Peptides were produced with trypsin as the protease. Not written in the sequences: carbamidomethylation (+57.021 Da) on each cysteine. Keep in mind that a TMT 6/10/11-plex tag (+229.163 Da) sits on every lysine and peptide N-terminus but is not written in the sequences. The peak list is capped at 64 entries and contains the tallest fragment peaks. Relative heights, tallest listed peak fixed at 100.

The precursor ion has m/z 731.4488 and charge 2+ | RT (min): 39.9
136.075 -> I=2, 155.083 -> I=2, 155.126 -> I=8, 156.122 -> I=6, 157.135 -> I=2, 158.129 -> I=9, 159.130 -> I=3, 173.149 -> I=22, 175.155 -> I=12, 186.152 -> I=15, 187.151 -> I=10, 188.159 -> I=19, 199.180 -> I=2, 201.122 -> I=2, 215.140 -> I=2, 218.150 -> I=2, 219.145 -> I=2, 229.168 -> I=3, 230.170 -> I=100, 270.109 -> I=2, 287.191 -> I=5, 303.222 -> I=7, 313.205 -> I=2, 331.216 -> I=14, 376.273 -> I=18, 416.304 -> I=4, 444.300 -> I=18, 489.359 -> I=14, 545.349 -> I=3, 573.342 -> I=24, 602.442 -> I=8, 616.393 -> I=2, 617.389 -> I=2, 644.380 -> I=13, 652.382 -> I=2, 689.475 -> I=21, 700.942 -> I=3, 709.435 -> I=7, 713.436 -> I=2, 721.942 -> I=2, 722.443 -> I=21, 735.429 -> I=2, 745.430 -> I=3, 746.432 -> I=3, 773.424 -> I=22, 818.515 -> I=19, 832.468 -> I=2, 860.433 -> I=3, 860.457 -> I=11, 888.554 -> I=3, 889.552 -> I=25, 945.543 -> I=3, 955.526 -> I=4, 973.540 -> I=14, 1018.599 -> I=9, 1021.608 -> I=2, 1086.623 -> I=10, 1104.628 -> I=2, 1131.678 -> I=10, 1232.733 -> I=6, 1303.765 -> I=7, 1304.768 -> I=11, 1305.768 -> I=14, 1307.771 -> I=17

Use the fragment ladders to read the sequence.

Precursor (2+) at m/z 731.4488: neutral mass 1460.883 Da.

For the y series, read from the C-terminus and start from water plus a proton (19.018):
y1 376.273: +357.255 = K(+229.16)
y2 489.359: +113.086 = L/I
y3 602.442: +113.083 = L/I
y4 689.475: +87.033 = S
y5 818.515: +129.040 = E
y6 889.552: +71.037 = A
y7 1018.599: +129.047 = E
y8 1131.678: +113.079 = L/I
Taking the last y ion from MH+ leaves 330.21 = T with the terminal +229.16

b series, N-terminal end first, starting from the mass of a proton (1.007):
b1 331.216: +330.209 = T with the terminal +229.16
b2 444.300: +113.084 = L/I
b3 573.342: +129.042 = E
b4 644.380: +71.038 = A
b5 773.424: +129.044 = E
b6 860.457: +87.033 = S
b7 973.540: +113.083 = L/I
b8 1086.623: +113.083 = L/I
Delta mass, final b ion to full peptide (MH+ minus water): 357.26 = K(+229.16)

Match: TLEAESLLK, calculated mass 1460.886 Da. These steps cannot tell L from I.

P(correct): 99%
Peak identities:
internal SL: 201.12
cleaved tag: 230.17
a1: 303.22
b1: 331.22
y1: 376.27
a2: 416.30
b2: 444.30
y2: 489.36
a3: 545.35
b3: 573.34
y3: 602.44
b4: 644.38
y4: 689.48
prec-H2O++: 722.44
a5: 745.43
b5: 773.42
y5: 818.52
b6: 860.46
y6: 889.55
a7: 945.54
b7-H2O: 955.53
b7: 973.54
y7: 1018.60
b8: 1086.62
y8: 1131.68